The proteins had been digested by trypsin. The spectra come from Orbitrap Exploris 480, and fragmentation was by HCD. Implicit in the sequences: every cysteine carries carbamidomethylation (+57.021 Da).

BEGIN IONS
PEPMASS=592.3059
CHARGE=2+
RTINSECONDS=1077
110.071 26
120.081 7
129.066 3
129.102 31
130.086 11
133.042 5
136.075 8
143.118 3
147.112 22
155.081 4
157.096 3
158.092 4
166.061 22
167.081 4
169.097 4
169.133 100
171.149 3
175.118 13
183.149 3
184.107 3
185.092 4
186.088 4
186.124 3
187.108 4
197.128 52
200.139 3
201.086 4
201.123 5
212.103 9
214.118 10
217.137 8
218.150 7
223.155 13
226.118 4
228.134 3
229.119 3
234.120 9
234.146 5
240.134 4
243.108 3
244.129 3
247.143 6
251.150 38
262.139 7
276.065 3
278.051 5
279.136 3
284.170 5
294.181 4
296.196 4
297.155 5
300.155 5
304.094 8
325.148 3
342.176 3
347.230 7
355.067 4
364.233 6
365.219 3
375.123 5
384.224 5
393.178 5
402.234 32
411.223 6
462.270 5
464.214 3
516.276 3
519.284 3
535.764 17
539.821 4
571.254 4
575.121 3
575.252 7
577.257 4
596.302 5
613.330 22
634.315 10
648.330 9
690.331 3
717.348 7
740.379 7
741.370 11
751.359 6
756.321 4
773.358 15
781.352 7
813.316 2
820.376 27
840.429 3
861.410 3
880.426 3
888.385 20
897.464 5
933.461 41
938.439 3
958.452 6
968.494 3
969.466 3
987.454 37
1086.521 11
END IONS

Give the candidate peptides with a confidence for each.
{"IHLGDEGSVTR": 0.99}

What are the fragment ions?
H immonium: 110.07
y1-NH3: 158.09
y1: 175.12
a2: 223.16
internal-GSV-H2O: 226.12
internal-GSV: 244.13
b2: 251.15
b3: 364.23
y4: 462.27
y5: 519.28
y10(2+): 535.76
y6: 648.33
y8: 820.38
y9: 933.46

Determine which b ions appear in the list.
b2 and b3.

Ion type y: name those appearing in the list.
y1, y4, y5, y6, y8, y9 and y10.